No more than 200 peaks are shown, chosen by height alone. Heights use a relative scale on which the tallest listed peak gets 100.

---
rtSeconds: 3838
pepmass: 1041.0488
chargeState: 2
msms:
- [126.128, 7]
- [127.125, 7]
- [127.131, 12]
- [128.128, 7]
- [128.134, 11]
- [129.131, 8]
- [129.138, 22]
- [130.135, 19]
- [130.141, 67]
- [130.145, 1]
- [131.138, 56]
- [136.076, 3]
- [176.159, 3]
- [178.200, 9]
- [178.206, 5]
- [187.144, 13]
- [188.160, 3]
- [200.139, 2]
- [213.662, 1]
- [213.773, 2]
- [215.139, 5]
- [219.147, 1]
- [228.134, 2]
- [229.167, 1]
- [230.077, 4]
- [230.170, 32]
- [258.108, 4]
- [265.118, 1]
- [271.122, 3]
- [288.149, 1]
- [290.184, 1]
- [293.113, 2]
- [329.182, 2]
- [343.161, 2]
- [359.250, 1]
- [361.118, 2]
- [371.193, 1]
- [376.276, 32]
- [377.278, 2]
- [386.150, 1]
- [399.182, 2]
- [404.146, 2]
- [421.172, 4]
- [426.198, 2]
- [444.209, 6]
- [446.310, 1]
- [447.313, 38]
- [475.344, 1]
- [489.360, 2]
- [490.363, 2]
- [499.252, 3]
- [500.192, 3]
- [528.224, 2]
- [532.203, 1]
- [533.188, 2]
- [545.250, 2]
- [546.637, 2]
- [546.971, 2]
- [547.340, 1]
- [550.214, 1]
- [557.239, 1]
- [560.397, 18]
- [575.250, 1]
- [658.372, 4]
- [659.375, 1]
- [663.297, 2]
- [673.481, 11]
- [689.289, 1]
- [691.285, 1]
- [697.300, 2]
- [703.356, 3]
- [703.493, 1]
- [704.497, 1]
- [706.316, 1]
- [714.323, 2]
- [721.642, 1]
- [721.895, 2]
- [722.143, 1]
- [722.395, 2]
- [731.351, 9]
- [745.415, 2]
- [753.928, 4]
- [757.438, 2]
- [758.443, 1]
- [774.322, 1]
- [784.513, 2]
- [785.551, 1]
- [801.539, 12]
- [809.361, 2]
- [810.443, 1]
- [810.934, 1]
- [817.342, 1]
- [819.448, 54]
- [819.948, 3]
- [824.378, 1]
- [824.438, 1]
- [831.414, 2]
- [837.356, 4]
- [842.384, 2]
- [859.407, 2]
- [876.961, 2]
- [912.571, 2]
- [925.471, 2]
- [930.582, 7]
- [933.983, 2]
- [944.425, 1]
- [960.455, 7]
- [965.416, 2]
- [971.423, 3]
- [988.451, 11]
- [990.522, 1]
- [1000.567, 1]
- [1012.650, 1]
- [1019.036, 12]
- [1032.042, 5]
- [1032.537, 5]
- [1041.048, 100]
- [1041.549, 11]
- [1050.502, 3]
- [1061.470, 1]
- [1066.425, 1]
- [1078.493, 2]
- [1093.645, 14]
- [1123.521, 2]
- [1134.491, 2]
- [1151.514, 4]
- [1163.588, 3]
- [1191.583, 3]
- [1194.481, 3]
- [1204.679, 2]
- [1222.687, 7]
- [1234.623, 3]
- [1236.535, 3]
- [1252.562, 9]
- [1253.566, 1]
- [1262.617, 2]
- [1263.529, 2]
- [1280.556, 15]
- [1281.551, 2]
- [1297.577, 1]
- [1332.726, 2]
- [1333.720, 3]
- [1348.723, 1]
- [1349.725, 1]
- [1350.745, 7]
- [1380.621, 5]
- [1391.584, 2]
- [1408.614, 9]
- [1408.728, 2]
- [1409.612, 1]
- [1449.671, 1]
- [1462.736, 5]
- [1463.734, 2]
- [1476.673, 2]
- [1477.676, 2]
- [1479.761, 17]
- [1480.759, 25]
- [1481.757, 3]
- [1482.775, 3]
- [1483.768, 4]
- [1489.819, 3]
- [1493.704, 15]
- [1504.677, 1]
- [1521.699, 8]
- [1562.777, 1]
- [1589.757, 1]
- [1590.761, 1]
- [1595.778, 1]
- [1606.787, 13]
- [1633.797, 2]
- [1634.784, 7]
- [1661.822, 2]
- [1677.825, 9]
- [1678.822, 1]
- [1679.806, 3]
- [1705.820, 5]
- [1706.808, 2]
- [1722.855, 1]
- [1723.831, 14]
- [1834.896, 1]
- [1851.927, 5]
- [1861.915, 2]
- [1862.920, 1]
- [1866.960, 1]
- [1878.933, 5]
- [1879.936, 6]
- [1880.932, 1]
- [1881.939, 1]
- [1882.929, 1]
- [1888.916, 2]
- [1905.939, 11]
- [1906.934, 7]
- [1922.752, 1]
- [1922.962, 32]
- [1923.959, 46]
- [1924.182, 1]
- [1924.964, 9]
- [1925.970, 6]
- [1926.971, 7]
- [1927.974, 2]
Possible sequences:
1. TLNDMRQEYEQLIAK(tmt), almost certain
Molecular formula: C87[13C]4H150N23[15N]O29S
Calculated monoisotopic mass: 2080.0826 Da
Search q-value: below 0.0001
Neutral mass: 2080.083 Da
Labelled peaks:
y1 +K(tmt) 376.276
y2 +A 447.313
y3 +I 560.397
y4 +L 673.481
y5 +Q 801.539
y6 +E 930.582
y7 +Y 1093.645
y8 +E 1222.687
y9 +Q 1350.745
y10^2 +R 753.928
y11^2 +M 819.448
y12^2 +D 876.961
y13 +N 1866.960
y13^2 933.983
y14^2 +L 990.522
b2 +TL 215.139
b3 +N 329.182
b4 +D 444.209
b5 +M 575.250
b6 +R 731.351
b7 +Q 859.407
b8 +E 988.451
b9 +Y 1151.514
b10 +E 1280.556
b11 +Q 1408.614
b12 +L 1521.699
b13 +I 1634.784
b14 +A 1705.820
y1-NH3 359.250
y5-NH3 784.513
y6-H2O 912.571
y8-H2O 1204.679
y9-H2O 1332.726
y9-NH3 1333.720
y10-NH3 1489.819
y10-NH3^2 745.415
y11-H2O^2 810.443
y11-NH3^2 810.934
y13-NH3^2 925.471
b4-H2O 426.198
b5-H2O 557.239
b6-NH3 714.323
b7-NH3 842.384
b8-NH3 971.423
b9-NH3 1134.491
b10-NH3 1263.529
b11-NH3 1391.584
b12-NH3 1504.677
a2 187.144
a6 703.356
a7 831.414
a8 960.455
a9 1123.521
a10 1252.562
a11 1380.621
a12 1493.704
a13 1606.787
a14 1677.825
precursor-H2O^2 1032.042
precursor^2 1041.048
internal-LN-CO 200.139
internal-LN 228.134
internal-ND 230.077
internal-QE 258.108
internal-EY-CO 265.118
internal-MR 288.149
internal-EY 293.113
internal-LND 343.161
internal-NDM 361.118
internal-EQL 371.193
internal-QEY 421.172
internal-MRQE 545.250
internal-QEYE 550.214
immonium Y 136.076
whole tag 230.170
reporter 126.128
reporter 127.125
reporter 127.131
reporter 128.128
reporter 128.134
reporter 129.131
reporter 129.138
reporter 130.135
reporter 130.141
reporter 130.145
reporter 131.138
y1 isotope 377.278
y11^2 isotope 819.948
precursor-H2O^2 isotope 1032.537
precursor^2 isotope 1041.549
a10 isotope 1253.566
b10 isotope 1281.551
b11 isotope 1409.612
a14 isotope 1678.822

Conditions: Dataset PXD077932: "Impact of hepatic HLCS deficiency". The sample is from Mus musculus. Sample conditions: run type: fraction series; material: liver; genotype: Hlcs floxed; time: 24 h fasted; tmt mix: eGFP-injected control and iCre-injected Hlcs liver knockout; fraction: 15. Proteins were subjected to digestion with trypsin. The instrument was Orbitrap Fusion Lumos, and the fragmentation method was HCD.